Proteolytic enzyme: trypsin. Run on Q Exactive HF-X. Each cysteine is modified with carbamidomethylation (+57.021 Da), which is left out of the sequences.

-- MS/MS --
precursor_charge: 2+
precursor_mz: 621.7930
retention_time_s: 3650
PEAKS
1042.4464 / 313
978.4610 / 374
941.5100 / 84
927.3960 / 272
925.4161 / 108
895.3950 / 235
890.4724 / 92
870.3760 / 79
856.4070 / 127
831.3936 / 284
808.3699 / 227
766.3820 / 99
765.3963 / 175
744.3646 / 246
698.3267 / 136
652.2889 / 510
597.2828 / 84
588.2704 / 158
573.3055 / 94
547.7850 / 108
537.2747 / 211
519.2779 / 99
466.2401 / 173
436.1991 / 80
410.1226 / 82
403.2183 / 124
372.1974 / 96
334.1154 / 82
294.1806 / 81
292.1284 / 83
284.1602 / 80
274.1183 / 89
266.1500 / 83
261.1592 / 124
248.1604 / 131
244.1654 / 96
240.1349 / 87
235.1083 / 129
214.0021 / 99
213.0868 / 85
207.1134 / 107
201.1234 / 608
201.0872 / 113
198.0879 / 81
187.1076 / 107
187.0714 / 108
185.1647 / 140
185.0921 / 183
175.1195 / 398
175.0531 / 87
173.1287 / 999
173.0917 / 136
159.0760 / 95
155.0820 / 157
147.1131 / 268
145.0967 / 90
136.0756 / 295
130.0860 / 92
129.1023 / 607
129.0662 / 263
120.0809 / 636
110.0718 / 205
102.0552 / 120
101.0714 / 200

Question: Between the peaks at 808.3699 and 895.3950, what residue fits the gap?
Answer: The two peaks differ by 87.0251; this matches serine (S), residue mass 87.0320.

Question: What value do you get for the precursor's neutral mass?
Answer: In daltons, 1241.571, from (m/z − 1.00728) × 2.

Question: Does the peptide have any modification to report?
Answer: Yes, list oxidation on M10.

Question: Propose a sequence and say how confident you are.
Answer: TVFSGVTDNM[+15.9949]R 99%

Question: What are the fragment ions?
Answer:
- a_2, 173.1287
- F immonium, 120.0809
- b_2, 201.1234
- y_1, 175.1195
- y_9-CH4SO, 978.4610
- y_8-CH4SO, 831.3936
- y_7-CH4SO, 744.3646
- y_8, 895.3950
- y_7, 808.3699
- y_5-CH4SO, 588.2704
- y_3-CH4SO, 372.1974
- b_6-H2O, 573.3055
- internal-FSG-H2O, 274.1183
- internal-FSG, 292.1284
- y_3, 436.1991

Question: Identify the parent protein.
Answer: Aldehyde dehydrogenase (DPMN_143499, A0A9D4GH85, Dreissena polymorpha), residues 380 to 390 (shared; other genes: 1).

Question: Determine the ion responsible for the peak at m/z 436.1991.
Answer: Ion: y_3. m/z: 436.1991. Corresponds to the last 3 residues (NMR), charge 1+.